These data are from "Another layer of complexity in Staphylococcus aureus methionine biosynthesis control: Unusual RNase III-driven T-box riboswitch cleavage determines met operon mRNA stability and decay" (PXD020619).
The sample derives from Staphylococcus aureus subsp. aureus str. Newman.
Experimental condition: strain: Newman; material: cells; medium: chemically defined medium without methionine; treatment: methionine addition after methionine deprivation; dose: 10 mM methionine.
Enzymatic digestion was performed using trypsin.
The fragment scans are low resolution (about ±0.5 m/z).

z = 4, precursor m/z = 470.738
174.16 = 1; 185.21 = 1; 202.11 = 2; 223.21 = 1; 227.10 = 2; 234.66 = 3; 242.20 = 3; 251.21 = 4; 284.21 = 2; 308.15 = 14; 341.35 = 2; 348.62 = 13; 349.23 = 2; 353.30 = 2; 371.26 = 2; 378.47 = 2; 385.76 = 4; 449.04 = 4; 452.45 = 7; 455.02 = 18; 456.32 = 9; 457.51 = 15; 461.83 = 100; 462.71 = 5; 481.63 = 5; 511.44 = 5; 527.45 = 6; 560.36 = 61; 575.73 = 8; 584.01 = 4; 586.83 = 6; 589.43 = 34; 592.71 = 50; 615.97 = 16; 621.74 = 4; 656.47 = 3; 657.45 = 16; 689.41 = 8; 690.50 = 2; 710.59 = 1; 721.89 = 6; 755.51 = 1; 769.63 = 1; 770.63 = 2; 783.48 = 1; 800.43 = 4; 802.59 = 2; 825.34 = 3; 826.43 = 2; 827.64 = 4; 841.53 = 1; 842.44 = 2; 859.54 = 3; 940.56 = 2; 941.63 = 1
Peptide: NSVHYEEVPEVEFK(+8)R(+10)
Est. probability: 99%
Mods: a heavy SILAC label on K14 and a heavy SILAC label on R15; Molecular formula: C71[13C]12H124N16[15N]6O27; Bonds covered: 9 of 14; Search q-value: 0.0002; Protein match: Uncharacterized protein (NWMN_0115, A0A0H3K6D1); Position in protein: 117-131; Taxon: Staphylococcus aureus; Precursor neutral mass: 1878.923 Da; Order taken from the database: V3-H4, Y5-E6, V11-E12, F13-R15
Annotation: 234.66 (y3 2+), 348.62 (y5 2+), 825.34 (y6), 461.83 (y7 2+), 308.15 (y7 3+), 511.44 (y8 2+), 575.73 (y9 2+), 721.89 (y11 2+), 560.36 (y13 3+), 589.43 (y14 3+), 859.54 (b7), 592.71 (b10 2+), 284.21 (b3-NH3)